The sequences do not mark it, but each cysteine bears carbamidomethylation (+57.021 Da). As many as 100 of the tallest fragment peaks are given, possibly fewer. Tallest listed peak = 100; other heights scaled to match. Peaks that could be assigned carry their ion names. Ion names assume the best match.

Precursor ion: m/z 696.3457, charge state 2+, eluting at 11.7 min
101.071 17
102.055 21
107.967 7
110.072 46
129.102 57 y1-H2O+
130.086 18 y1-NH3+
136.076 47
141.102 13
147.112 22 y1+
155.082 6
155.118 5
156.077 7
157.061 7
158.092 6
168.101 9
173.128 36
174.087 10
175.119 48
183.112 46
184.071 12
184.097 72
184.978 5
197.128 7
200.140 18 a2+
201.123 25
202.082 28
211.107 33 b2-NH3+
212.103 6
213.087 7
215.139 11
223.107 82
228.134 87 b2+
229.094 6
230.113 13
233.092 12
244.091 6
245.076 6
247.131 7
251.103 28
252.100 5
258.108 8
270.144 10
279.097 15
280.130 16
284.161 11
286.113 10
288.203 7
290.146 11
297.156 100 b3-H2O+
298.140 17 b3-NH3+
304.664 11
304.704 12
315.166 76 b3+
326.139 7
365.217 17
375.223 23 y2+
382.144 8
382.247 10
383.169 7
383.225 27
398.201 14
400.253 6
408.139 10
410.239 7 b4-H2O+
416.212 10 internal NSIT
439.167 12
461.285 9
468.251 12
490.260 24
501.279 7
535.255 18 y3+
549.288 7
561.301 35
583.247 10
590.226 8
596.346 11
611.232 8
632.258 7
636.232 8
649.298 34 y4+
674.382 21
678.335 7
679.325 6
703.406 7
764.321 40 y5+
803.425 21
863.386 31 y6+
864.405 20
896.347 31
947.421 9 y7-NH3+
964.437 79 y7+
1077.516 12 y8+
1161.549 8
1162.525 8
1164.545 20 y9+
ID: INSITVDNCK(succ)K (near certain, 99%)
Calculated monoisotopic mass: 1390.6762 Da
Mass error: +0.4 ppm
Cleavages seen: 9 of 10
Taxon: Mus musculus

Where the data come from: The specimen is from Mus musculus. Brain tissue lysed in urea buffer with nicotinamide and trichostatin A, trypsin-digested, succinyllysine peptides enriched with antibody beads, C18 ZipTip desalting; EASY-nLC 1200 reverse-phase gradient, Q Exactive HF(-X) data-dependent HCD, label-free quantification. Sample conditions: strain: C57BL/6; material: brain tissue; treatment: sham (saline injection); time: 3 days after surgery; extract: succinyllysine-enriched peptides. The protease here was trypsin. Instrument: Q Exactive HF; fragmentation: HCD.